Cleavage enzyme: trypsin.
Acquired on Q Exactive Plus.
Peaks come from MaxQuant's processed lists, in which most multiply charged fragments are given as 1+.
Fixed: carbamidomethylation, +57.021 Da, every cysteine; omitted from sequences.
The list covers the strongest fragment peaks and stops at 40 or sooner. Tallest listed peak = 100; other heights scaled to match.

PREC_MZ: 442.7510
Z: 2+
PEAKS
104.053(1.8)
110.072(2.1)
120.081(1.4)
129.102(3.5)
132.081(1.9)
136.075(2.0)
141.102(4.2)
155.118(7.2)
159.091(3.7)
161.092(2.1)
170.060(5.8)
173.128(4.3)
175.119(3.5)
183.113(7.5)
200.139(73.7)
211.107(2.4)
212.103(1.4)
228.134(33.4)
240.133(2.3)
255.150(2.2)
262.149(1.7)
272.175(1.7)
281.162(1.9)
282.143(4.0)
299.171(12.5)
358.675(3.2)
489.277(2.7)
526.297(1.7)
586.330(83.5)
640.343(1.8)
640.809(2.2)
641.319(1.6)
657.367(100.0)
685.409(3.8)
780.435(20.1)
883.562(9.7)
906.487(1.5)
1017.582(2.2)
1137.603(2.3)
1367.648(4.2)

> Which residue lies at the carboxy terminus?
R (arginine).

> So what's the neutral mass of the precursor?
It is 883.487 Da, since (m/z − 1.00728) × 2 gives that value.

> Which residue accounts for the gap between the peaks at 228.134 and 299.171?
Measured gap 71.037 versus residue mass 71.037: a match to alanine (A).

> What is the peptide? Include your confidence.
NIAPNISR (confidence 0.99)

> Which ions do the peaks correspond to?
175.12 y1, 200.14 a2, 211.11 b2-NH3, 212.10 internal PN, 228.13 b2, 262.15 y2, 281.16 b3-H2O, 282.14 b3-NH3, 299.17 b3, 489.28 y4, 586.33 y5, 640.34 y6-NH3, 657.37 y6

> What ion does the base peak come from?
m/z 657.367 is labelled y6, which refers to the last 6 residues (APNISR), charge 1+.

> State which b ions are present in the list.
b2 and b3.

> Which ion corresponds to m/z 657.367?
m/z 657.367 is assigned as y6, that is, the last 6 residues (APNISR), charge 1+.

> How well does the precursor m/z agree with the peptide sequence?
Calculated m/z: 442.7511; error: -0.1 ppm.